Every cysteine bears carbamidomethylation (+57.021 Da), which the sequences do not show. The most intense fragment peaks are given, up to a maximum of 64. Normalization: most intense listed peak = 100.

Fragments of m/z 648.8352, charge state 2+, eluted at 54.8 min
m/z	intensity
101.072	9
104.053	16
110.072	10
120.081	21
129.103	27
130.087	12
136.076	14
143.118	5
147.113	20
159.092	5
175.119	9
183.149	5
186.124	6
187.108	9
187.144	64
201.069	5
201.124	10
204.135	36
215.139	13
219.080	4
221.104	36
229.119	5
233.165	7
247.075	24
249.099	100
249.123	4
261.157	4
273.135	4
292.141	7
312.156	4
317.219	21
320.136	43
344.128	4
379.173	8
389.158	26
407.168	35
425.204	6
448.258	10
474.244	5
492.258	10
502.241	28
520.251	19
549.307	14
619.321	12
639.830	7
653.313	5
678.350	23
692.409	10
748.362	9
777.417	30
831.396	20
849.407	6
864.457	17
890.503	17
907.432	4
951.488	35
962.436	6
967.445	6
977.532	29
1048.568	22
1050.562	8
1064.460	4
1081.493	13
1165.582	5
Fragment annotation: b2 = 249.099; b3 = 320.136; y2 = 204.135; a2 = 221.104; b4 = 407.168; y7 = 777.417; y9 = 977.532; b5-H2O = 502.241; y1-H2O = 129.103; b4-H2O = 389.158; y6 = 678.350; y10 = 1048.568; y3 = 317.219; y1 = 147.113; b8-H2O = 831.396; b5 = 520.251; y8 = 890.503; immonium M = 104.053; y5 = 549.307; b6 = 619.321; y1-NH3 = 130.087; immonium H = 110.072; y4 = 448.258; a5 = 492.258; int(SL) = 201.124; b7 = 748.362; immonium Q = 101.072; y2-NH3 = 187.108; a4 = 379.173; a3 = 292.141; parent-H2O^2 = 639.830; y2-H2O = 186.124; b8 = 849.407; b9-H2O = 962.436; b8^2 = 425.204; int(VE) = 229.119
Rank 1: [Gln->pyro-Glu]-QHASLVETMLGK
Reliability: 99%
Modifications: cyclisation to pyroglutamate on the N-terminus; Formula: C56H93N15O18S; Calculated mass: 1295.6544 Da; Share of listed intensity explained: 69%; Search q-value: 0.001; Precursor neutral mass: 1295.656 Da; Residues the ladder does not order: Q1-H2

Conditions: Protease for the digest: trypsin. These spectra were measured on Q Exactive HF.